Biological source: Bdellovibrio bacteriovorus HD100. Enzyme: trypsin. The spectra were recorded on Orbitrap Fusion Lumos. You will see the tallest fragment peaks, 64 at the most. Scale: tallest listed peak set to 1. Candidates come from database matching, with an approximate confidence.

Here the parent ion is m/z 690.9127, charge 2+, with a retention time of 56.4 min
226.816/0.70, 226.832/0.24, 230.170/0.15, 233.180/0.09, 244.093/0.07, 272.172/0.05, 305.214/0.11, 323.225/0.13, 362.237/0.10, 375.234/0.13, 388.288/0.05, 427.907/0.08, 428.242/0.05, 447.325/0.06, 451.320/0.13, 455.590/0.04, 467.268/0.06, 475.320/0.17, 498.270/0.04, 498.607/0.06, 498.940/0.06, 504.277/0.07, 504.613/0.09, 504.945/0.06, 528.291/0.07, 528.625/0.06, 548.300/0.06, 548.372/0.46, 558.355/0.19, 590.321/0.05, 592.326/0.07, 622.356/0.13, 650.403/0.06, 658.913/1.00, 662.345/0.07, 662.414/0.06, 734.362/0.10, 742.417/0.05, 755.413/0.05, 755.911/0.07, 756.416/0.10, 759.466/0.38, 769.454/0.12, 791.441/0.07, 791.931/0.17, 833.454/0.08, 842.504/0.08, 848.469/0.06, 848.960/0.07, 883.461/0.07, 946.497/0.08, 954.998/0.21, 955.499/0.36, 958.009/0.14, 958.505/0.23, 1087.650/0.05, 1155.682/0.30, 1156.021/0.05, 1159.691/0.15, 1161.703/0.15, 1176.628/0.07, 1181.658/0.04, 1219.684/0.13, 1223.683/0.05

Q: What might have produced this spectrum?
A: [TMTpro]-GLM[Oxidation]PNPK[TMTpro]
Assignment confidence: 99%

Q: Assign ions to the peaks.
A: 305.214 cleaved tag, 362.237 b1, 447.325 a2, 451.320 y1, 475.320 b2, 548.372 y2, 558.355 b3-CH4SO, 622.356 b3, 658.913 p-CH4SO^2+, 662.414 y3, 759.466 y4, 769.454 b5-CH4SO, 833.454 b5, 842.504 y5-CH4SO
Probable co-eluting peptide: [TMTpro]-NEADEK[TMTpro]LSAELSR (3+), giving 375.234 y3, 504.277 y4, 548.300 b2, 662.345 y6, 734.362 b4